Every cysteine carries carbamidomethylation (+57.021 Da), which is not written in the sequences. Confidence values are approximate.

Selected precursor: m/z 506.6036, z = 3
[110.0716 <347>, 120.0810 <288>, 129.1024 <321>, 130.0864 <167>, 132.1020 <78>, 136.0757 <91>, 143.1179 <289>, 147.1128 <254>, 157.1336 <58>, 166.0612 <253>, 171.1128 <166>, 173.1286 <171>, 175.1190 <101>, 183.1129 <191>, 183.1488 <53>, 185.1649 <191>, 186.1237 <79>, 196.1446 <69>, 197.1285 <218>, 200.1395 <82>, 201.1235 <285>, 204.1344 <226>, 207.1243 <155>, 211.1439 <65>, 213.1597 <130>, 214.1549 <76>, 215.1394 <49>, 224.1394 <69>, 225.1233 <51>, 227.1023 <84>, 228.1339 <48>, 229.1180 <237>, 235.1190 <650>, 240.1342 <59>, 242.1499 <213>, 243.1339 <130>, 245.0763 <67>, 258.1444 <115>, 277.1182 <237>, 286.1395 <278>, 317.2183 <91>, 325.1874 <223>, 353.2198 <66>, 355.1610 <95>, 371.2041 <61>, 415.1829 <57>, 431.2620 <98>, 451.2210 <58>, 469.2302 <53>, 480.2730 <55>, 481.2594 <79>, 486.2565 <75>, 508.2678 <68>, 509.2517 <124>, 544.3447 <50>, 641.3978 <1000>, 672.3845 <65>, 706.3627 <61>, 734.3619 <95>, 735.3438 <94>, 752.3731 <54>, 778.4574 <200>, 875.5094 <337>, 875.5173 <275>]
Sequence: IDGLEDPHPLNLGK - almost certain
Mods: none
Monoisotopic mass: 1516.7886 Da
Precursor mass error: +0.3 ppm
Intensity explained: 44%
Bond coverage: 10 of 13
Precursor neutral mass: 1516.789 Da
Annotation: 110.07 is imm. H; 129.10 is y1-18; 130.09 is y1-17; 147.11 is y1; 186.12 is y2-18; 201.12 is a2; 204.13 is y2; 229.12 is b2; 258.14 is a3; 286.14 is b3; 317.22 is y3; 325.19 is int PLN; 415.18 is int DGLE; 431.26 is y4; 544.34 is y5; 641.40 is y6; 672.38 is int PHPLNL; 778.46 is y7; 875.51 is y8

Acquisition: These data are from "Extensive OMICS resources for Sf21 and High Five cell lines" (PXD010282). The study covers Spodoptera frugiperda and Trichoplusia ni. Conditions of this sample: strain: Sf21; material: cells; extract: tryptic peptides, high pH reversed-phase prefractionated; method: MaxQuant Andromeda peak list, HCD FTMS. The sample was digested using trypsin. The software merged each recognised isotope cluster into one peak at charge 1.